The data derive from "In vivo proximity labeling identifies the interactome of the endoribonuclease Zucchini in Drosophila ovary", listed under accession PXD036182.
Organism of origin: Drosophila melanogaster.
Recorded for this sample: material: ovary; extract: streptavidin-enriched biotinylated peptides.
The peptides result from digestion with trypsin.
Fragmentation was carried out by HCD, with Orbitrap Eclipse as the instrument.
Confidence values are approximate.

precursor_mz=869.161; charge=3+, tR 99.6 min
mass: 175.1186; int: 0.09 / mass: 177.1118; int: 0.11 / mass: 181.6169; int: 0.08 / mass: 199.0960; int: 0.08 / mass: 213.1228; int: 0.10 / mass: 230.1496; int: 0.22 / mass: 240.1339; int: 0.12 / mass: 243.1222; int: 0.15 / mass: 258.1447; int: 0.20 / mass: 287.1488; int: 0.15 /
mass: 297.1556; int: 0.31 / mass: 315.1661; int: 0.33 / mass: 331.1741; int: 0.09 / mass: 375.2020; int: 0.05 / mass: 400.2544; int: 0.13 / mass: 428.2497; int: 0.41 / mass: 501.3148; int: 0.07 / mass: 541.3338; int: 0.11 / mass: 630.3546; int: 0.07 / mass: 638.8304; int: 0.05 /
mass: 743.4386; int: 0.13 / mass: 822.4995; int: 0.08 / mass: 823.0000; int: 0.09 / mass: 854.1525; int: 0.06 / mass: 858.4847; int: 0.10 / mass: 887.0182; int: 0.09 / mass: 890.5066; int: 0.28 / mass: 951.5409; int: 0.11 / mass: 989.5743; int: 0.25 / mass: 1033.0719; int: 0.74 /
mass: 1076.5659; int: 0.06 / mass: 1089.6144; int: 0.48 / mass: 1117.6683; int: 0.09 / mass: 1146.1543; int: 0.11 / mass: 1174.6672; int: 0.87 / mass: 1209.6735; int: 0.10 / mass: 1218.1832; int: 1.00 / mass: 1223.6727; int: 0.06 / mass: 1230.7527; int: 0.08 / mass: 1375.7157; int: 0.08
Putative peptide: (cam)-ISGLIYEETRGVLKVFLENVIR
Assignment confidence: high, 90%
Explained intensity: 87%
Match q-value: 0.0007
Source protein: Histone H4 (His4, P84040)
Protein positions: 47-68
Neutral mass: 2604.461 Da
Ion assignments: 175.1186 y1 +R | 501.3148 y4 +NVI | 630.3546 y5 +E | 743.4386 y6 +L | 890.5066 y7 +F | 989.5743 y8 +V | 1117.6683 y9 +K | 1230.7527 y10 +L | 822.4995 y14++ | 887.0182 y15++ +E | 951.5409 y16++ +E | 1033.0719 y17++ +Y | 1089.6144 y18++ +I | 1146.1543 y19++ +L | 1174.6672 y20++ +G | 1218.1832 y21++ +S | 258.1447 b2 +(cam)-IS | 315.1661 b3 +G | 428.2497 b4 +L | 541.3338 b5 +I | 638.8304 b11++ | 1375.7157 b12 +V | 858.4847 b15++ +LKV | 1209.6735 y21-NH3++ | 240.1339 b2-H2O | 297.1556 b3-H2O | 230.1496 a2 | 400.2544 a4 | 823.0000 y14++ isotope